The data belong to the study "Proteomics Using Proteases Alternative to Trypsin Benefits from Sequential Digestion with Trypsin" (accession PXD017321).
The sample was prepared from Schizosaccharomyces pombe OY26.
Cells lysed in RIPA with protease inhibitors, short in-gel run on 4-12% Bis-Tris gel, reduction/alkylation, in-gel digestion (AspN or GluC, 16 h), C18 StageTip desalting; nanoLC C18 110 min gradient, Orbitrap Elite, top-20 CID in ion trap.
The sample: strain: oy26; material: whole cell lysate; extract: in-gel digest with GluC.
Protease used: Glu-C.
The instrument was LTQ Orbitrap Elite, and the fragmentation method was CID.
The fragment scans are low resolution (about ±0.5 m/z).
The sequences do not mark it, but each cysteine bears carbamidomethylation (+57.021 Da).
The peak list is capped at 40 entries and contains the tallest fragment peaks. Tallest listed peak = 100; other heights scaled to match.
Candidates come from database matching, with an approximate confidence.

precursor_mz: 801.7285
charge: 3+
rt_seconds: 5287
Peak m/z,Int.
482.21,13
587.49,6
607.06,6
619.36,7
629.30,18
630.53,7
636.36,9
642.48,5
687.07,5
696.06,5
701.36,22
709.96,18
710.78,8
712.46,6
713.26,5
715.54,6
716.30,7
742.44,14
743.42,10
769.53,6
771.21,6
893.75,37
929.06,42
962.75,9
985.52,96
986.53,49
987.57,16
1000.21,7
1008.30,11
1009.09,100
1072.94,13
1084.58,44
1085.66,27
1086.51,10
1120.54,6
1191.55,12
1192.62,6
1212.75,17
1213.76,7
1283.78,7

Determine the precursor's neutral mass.
2402.164 Da, which is the difference m/z − 1.00728 multiplied by 3.

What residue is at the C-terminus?
Residue: tyrosine (Y).

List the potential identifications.
GTTKCAGCGNLAKVWGLFGRSY
P(correct): 0.99
Next best: nothing close

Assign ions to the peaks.
482.21 → y4
607.06 → y10++
619.36 → b6
629.30 → y5
642.48 → y11++
709.96 → b14++
742.44 → y6
985.52 → y8
986.53 → y8 isotope
1008.30 → y18++
1072.94 → y19++
1084.58 → y9
1085.66 → y9 isotope
1120.54 → b11
1191.55 → b12
1192.62 → b12 isotope
1212.75 → y10
1213.76 → y10 isotope
1283.78 → y11

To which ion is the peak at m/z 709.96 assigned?
mz=709.96; ion=b14++; description=the first 14 residues (GTTKCAGCGNLAKV), charge 2+